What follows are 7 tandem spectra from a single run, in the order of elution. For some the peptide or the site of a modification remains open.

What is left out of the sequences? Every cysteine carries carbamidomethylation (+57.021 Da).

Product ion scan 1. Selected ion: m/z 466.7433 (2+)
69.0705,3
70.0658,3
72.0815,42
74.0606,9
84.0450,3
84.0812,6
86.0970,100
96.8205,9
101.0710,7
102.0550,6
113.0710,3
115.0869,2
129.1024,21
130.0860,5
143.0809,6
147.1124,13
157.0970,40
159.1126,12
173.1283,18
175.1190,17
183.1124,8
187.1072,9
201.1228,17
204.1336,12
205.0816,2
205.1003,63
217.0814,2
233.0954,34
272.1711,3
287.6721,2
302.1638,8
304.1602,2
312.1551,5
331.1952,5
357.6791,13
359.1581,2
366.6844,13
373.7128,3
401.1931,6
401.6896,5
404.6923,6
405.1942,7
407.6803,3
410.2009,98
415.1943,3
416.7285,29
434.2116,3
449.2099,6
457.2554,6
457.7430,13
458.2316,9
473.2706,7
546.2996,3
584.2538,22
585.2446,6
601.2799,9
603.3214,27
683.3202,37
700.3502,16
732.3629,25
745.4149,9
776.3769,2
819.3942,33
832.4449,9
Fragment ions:
175.12  y1 +R
304.16  y2 +E
546.30  y4 +NK
603.32  y5 +G
302.16  y5++
732.36  y6 +E
366.68  y6++
819.39  y7 +S
410.20  y7++
201.12  b2 +IS
357.68  y6-H2O++
401.19  y7-H2O++
401.69  y7-NH3++
183.11  b2-H2O
312.16  b3-H2O
173.13  a2
457.74  p-H2O++
458.23  p-NH3++
217.08  int(SE)
84.05  imm. E-H2O
84.08  imm. K-NH3
86.10  imm. L/I
102.06  imm. E
Peptide matches:
1) ISEGNKER 99%
PTMs: none; Explained intensity: 47%; Measured neutral mass: 931.472 Da

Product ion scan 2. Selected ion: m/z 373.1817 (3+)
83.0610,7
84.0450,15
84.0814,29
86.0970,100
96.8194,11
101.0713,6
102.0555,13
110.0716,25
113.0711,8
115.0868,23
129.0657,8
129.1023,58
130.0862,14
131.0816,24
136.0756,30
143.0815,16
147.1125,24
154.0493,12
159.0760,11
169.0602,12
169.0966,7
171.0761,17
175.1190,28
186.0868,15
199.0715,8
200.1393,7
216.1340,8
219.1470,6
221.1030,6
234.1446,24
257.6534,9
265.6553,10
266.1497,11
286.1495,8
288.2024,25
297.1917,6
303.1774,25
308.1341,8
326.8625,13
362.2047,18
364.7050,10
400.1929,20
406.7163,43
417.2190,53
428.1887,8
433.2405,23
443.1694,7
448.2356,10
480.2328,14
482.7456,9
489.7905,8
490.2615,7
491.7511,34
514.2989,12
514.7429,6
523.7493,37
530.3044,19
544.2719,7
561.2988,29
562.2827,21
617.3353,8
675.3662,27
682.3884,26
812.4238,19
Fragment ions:
147.11  y1 +K
234.14  y2 +S
362.20  y4 +GA
433.24  y5 +A
562.28  y6 +E
675.37  y7 +L
812.42  y8 +H
406.72  y8++
480.23  y9++ +M(ox)
523.75  y10++ +S
159.08  b2 +AS
443.17  b4 +M(ox)H
129.10  y1-H2O
130.09  y1-NH3
216.13  y2-H2O
544.27  y6-H2O
448.24  y9-CH4SO++
491.75  y10-CH4SO++
514.74  y10-H2O++
131.08  a2
84.05  imm. E-H2O
84.08  imm. K-NH3
86.10  imm. L/I
102.06  imm. E
110.07  imm. H
Peptide matches:
1) ASM(ox)HLEAGASK 99%
PTMs: oxidation on M3; Explained intensity: 53%; Measured neutral mass: 1116.523 Da

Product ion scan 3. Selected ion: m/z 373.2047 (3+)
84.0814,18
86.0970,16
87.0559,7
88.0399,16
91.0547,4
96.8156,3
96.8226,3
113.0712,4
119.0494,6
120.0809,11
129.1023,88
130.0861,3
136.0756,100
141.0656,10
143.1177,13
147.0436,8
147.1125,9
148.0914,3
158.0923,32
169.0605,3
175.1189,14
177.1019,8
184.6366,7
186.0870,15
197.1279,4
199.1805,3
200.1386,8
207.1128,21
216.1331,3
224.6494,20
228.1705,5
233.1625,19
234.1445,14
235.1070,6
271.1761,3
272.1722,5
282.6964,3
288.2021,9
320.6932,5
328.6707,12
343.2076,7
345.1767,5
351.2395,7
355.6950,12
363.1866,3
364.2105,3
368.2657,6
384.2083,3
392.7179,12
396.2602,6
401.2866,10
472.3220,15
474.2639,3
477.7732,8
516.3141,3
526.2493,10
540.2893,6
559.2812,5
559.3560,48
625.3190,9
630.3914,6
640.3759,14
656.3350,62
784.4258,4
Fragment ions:
175.12  y1 +R
272.17  y2 +P
343.21  y3 +A
559.28  y5 +SE
656.34  y6 +P
328.67  y6++
784.43  y7 +K
392.72  y7++
477.77  y9++ +AV
235.11  b2 +YA
158.09  y1-NH3
384.21  y7-NH3++
207.11  a2
396.26  int(AVKP)
84.08  imm. K-NH3
136.08  imm. Y
Peptide matches:
1) YAVKPSEAPR 99%
PTMs: none; Explained intensity: 39%; Measured neutral mass: 1116.592 Da

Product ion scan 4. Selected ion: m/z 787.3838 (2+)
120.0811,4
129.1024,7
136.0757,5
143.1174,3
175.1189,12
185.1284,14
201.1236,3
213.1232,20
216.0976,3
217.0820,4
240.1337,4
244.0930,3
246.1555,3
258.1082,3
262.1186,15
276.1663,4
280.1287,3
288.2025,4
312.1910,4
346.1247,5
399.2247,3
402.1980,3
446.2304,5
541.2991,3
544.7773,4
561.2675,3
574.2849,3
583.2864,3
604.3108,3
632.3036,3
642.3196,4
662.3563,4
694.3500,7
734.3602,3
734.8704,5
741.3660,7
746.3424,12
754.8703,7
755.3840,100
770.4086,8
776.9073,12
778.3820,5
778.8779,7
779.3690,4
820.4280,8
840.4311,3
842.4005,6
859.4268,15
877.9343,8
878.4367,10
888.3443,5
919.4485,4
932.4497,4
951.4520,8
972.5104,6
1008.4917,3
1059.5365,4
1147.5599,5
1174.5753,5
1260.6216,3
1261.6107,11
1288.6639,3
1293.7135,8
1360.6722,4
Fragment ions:
175.12  y1 +R
932.45  y7
544.78  y8++ +R
694.35  y11++ +AVE
258.11  b3 +GEA
642.32  b6 +VER
662.36  y11-CH4SO++
755.38  p-CH4SO++
778.38  p-H2O++
778.88  p-H2O++ isotope
Peptide matches:
1) GEAVERPPVWM(ox)MR 55%
2) GEAVERPPVWMM(ox)R 35%
Localization is not certain.
Measured neutral mass: 1572.753 Da

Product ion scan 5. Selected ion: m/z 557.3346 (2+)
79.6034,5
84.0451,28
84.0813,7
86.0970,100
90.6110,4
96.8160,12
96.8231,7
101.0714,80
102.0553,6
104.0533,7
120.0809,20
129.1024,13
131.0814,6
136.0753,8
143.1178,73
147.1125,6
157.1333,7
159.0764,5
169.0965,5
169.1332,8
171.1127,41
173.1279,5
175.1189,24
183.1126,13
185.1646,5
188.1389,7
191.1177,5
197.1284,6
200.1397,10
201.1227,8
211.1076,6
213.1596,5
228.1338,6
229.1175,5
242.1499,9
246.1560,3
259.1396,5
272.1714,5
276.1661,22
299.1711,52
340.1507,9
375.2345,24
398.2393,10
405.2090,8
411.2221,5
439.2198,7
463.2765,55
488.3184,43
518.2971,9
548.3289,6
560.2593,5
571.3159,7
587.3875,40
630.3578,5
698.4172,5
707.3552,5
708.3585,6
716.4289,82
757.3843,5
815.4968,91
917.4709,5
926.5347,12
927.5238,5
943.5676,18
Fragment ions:
175.12  y1 +R
276.17  y2 +T
375.23  y3 +V
488.32  y4 +L
587.39  y5 +V
716.43  y6 +E
815.50  y7 +V
171.11  b2 +GL
299.17  b3 +Q
398.24  b4 +V
259.14  y2-NH3
698.42  y6-H2O
926.53  y8-NH3
463.28  y8-H2O++
143.12  a2
548.33  p-H2O++
173.13  int(VT-CO)
183.11  int(VT-H2O)
185.16  int(VL-CO)
200.14  int(QV-CO)
201.12  int(VT)
211.11  int(VE-H2O)
213.16  int(VL)
228.13  int(QV)
229.12  int(VE)
242.15  int(LQ)
84.05  imm. E-H2O
86.10  imm. L/I
101.07  imm. Q
102.06  imm. E
Peptide matches:
1) GLQVEVLVTR 99%
PTMs: none; Explained intensity: 78%; Measured neutral mass: 1112.655 Da

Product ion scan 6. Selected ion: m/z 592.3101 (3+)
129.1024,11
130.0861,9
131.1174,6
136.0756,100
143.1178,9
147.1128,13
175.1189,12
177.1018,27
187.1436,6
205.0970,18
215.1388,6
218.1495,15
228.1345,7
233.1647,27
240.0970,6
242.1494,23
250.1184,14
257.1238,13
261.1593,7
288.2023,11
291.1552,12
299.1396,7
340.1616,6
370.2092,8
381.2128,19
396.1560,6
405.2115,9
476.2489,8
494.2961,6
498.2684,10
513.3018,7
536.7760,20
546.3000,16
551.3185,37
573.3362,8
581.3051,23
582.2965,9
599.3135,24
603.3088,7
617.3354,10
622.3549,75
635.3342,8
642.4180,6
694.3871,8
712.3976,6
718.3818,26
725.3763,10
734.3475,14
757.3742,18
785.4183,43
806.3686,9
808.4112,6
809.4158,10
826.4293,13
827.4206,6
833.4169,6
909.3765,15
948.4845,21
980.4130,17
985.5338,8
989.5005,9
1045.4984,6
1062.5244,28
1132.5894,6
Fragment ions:
147.11  y1 +K
218.15  y2 +A
381.21  y3 +Y
494.30  y4 +L
551.32  y5 +G
622.35  y6 +A
785.42  y7 +Y
948.48  y8 +Y
1062.52  y9 +N
242.15  b2 +IQ
370.21  b3 +Q
498.27  b4 +Q
599.31  b5 +T
712.40  b6 +I
989.50  b8 +NY
129.10  y1-H2O
130.09  y1-NH3
1045.50  y9-NH3
581.31  b5-H2O
694.39  b6-H2O
809.42  b7-NH3
187.14  int(TI-CO)
215.14  int(TI)
228.13  int(IN)
257.12  int(QQ)
405.21  int(YAGL)
136.08  imm. Y
Peptide matches:
1) IQQQTINYYAGLYAK at M+1 90%
PTMs: none; Explained intensity: 57%; Measured neutral mass: 1773.908 Da (M+1 peak)

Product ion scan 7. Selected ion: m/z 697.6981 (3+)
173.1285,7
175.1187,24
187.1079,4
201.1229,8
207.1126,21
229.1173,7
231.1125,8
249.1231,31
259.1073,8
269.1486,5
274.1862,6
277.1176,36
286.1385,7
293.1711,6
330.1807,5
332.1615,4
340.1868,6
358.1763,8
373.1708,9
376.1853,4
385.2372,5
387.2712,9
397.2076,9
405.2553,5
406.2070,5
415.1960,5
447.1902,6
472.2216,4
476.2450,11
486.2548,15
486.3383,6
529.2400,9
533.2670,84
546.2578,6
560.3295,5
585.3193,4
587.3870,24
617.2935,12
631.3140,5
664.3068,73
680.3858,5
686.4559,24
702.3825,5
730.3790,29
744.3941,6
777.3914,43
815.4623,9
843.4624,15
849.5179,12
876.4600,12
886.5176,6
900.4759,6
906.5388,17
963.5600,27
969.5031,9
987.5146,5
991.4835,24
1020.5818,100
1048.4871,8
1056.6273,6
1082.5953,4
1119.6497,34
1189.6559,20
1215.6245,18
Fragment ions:
175.12  y1 +R
476.25  y4 +SVD
533.27  y5 +G
664.31  y6 +M
777.39  y7 +I
876.46  y8 +V
991.48  y9 +D
286.14  b3 +VAD
546.26  b5 +IM(ox)
617.29  b6 +A
730.38  b7 +I
843.46  b8 +L
900.48  b9 +G
987.51  b10 +S
1215.62  b12 +ID
969.50  b10-H2O
1082.60  b11-H2O
702.38  a7
815.46  a8
332.16  int(IM(ox)A)
373.17  int(GSID)
447.19  int(ADIM(ox))
Peptide matches:
1) VADIM(ox)AILGSIDVIMGSVDR 99%
PTMs: oxidation on M5; Explained intensity: 43%; Measured neutral mass: 2090.072 Da
Apparently also in the isolation window: EFVGGGYVTVLVR, 2+, precursor 698.39. Ions: y2 274.19, b2 277.12, b3 376.19, y3 387.27, y4 486.34, y5 587.39, y6 686.46, y7 849.52, y8 906.54, y9 963.56, y10 1020.58, y11 1119.65

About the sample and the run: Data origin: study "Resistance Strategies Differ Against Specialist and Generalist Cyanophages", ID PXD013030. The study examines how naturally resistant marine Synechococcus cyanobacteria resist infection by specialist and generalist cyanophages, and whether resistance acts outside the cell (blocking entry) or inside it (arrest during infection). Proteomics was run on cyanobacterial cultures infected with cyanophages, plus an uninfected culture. Digestion enzyme: trypsin. MS/MS on Q Exactive, fragmentation by HCD.